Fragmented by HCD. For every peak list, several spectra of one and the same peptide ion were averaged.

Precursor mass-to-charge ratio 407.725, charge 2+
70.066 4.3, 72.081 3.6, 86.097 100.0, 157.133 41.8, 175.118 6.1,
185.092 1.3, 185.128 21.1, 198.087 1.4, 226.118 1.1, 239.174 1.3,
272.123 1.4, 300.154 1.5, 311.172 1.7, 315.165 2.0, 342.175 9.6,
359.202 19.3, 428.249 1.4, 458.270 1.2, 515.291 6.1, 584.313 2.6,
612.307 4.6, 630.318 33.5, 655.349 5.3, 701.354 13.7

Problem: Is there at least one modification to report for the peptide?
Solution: Yes, this peptide carries formylation on S3.

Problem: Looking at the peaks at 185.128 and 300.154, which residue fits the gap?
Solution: The match is serine (S) with formylation: gap 115.026, residue mass 115.027.

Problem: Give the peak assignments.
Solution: 86.097 imm L/I; 157.133 a2; 630.318 y6; 185.128 b2; 359.202 y3; 701.354 y7; 342.175 y3-17; 175.118 y1; 515.291 y5; 612.307 y6-18; 70.066 imm P; 72.081 imm V; 300.154 b3; 272.123 internal S[Formyl]GV; 185.092 internal PS; 458.270 y4

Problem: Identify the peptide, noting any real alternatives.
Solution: LAS[Formyl]GVPSR
Probability correct: 99%

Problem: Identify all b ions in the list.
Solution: b2 and b3.

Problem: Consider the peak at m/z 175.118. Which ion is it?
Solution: The ion observed at m/z 175.118 is y1. It represents the last residue (R), charge 1+.

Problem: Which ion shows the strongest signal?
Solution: m/z 86.097 is due to imm L/I, that is, the immonium ion of leucine or isoleucine.